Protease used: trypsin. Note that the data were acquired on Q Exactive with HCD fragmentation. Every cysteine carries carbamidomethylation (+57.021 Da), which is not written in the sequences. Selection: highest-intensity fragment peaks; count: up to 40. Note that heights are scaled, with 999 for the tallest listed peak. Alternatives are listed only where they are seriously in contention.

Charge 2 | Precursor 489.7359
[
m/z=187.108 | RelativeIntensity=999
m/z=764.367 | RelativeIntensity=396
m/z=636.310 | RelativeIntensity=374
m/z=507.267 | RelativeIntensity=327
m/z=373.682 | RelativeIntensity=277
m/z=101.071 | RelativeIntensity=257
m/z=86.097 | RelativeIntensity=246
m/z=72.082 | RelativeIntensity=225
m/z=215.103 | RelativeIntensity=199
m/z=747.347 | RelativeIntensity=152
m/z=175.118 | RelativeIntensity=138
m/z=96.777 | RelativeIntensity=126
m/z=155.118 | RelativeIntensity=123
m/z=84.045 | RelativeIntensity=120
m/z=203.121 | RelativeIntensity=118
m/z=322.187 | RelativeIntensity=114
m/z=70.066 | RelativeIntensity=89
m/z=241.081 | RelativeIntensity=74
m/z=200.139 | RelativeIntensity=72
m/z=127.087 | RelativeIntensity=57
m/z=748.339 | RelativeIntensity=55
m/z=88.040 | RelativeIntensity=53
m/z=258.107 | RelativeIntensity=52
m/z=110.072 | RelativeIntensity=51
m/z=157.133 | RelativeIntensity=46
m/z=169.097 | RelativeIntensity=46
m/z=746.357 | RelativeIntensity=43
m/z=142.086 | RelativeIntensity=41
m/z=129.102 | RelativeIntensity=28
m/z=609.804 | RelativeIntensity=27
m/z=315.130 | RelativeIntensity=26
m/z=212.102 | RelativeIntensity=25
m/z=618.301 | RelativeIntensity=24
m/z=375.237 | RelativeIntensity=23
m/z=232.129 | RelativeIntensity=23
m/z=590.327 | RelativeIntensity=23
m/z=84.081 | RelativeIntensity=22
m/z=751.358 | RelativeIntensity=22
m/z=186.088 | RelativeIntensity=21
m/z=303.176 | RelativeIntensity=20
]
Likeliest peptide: DVQEGQFR
Probability: 99%
Mods: none
Elemental formula: C41H63N13O15
Precursor error: +0.6 ppm
Intensity explained: 74%
Backbone bonds with an ion: 5 of 7
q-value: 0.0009
Precursor neutral mass: 977.457 Da
Order taken from the database: D1-V2, G5-Q6
Explained peaks:
72.082 V immonium
84.045 E-H2O immonium
88.040 a1
101.071 Q immonium
175.118 y1
186.088 int(GQ)
187.108 a2
215.103 b2
258.107 int(QE)
315.130 int(QEG)
322.187 y2
373.682 y6-H2O++
507.267 y4
618.301 y5-H2O
636.310 y5
746.357 y6-H2O
747.347 y6-NH3
764.367 y6